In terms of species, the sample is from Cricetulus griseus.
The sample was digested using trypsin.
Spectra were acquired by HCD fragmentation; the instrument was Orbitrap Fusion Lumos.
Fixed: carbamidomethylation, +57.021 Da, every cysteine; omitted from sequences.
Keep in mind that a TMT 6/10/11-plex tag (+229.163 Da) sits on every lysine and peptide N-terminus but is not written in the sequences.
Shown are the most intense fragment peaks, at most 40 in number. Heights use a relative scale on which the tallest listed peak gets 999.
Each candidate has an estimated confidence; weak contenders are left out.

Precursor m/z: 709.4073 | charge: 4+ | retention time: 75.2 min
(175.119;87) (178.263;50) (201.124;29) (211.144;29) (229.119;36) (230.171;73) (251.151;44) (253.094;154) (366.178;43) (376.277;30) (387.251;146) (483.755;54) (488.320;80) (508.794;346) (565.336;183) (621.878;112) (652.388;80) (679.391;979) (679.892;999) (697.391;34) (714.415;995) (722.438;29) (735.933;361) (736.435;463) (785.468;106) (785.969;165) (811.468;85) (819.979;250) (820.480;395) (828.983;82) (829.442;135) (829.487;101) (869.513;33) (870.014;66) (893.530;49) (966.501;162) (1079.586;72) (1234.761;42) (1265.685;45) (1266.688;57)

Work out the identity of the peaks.
679.89 = b8^2 iso1, 714.42 = y6, 679.39 = b8^2, 736.44 = b9^2 iso1, 820.48 = b11-H2O^2 iso1, 735.93 = b9^2, 508.79 = b5^2, 819.98 = b11-H2O^2, 565.34 = b6^2, 785.97 = b10^2 iso1, 966.50 = y8, 253.09 = int. HD, 387.25 = b3^2, 829.44 = y7, 621.88 = b7^2, 785.47 = b10^2, 829.49 = b11^2 iso1, 175.12 = y1, 828.98 = b11^2, 488.32 = y4, 230.17 = whole tag, 1079.59 = y9, 870.01 = b12-H2O^2 iso1, 1266.69 = y11 iso1, 483.76 = y8^2, 1265.69 = y11, 251.15 = int. LH, 366.18 = int. LHD, 229.12 = int. DI, 697.39 = y6-NH3, 869.51 = b12-H2O^2, 201.12 = int. TV

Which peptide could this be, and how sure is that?
* AKDQDILDLVSVLHDPETVLR: 99%

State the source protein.
Porphobilinogen deaminase (H671_4g12995, A0A061I1P9), residues 1061 to 1081 (other genes whose proteins hold it: 2).

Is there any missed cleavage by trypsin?
1, located after K2.